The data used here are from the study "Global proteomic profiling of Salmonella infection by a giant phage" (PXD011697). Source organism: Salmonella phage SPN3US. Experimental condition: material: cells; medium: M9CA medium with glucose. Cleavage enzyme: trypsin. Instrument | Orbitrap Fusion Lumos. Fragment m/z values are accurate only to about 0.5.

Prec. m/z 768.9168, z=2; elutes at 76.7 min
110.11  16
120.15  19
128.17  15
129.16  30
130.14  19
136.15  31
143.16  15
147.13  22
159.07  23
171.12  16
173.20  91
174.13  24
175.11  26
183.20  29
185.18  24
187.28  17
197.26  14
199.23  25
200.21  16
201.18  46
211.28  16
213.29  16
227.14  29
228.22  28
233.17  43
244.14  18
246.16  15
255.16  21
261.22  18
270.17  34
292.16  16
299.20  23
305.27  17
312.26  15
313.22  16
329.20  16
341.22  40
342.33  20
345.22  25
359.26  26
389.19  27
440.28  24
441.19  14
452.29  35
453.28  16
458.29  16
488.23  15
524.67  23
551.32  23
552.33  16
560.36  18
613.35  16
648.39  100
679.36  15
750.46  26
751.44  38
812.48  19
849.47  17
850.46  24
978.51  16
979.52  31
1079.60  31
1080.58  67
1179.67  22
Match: LSSAVTEVAQVFGTK, probability 0.99
Mods: none
Monoisotopic mass: 1535.8195 Da
Error: -0.3 ppm
Bond coverage: 11 of 14
Order not fixed by the main ion series: L1-S2, S3-A4, G13-T14
Peak identities: 120.15 is imm(F) | 129.16 is y1-H2O | 147.13 is y1 | 173.20 is a2 | 183.20 is b2-H2O | 201.18 is b2 | 270.17 is b3-H2O | 305.27 is y3 | 341.22 is b4-H2O | 359.26 is b4 | 440.28 is b5-H2O | 452.29 is y4 | 458.29 is b5 | 551.32 is y5 | 679.36 is y6 | 750.46 is y7 | 849.47 is y8 | 978.51 is y9 | 1079.60 is y10